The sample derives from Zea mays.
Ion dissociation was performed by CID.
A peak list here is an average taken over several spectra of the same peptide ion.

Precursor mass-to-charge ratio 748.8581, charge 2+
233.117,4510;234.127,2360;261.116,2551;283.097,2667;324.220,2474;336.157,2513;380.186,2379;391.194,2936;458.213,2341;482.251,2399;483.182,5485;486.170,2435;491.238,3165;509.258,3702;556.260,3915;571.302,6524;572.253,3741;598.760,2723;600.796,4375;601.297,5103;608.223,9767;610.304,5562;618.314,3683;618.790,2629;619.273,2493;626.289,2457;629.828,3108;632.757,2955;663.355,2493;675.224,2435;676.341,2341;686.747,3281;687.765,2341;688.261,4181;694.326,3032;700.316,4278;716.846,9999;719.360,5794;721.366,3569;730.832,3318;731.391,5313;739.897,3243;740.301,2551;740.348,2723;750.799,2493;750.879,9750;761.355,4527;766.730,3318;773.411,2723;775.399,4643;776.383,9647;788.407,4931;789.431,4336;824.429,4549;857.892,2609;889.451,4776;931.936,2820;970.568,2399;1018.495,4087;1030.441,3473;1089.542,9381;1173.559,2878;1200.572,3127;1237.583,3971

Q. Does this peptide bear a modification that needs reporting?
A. Yes, the peptide bears oxidation on M3.

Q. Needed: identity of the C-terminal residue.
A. Lysine [K].

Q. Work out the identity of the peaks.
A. precursor-CH4SO++ = 716.846 | b5+ = 608.223 | y8+ = 776.383 | y11+ = 1089.542 | y7+ = 719.360 | y9+ = 889.451 | a2+ = 233.117 | y13++ = 700.316 | y10+ = 1018.495 | precursor-NH3++ = 740.348 | y12++ = 618.790 | b2+ = 261.116 | y8-NH3++ = 380.186

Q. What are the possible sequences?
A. PYM(+15.99)AELGFVGDGPK
Match confidence: 0.99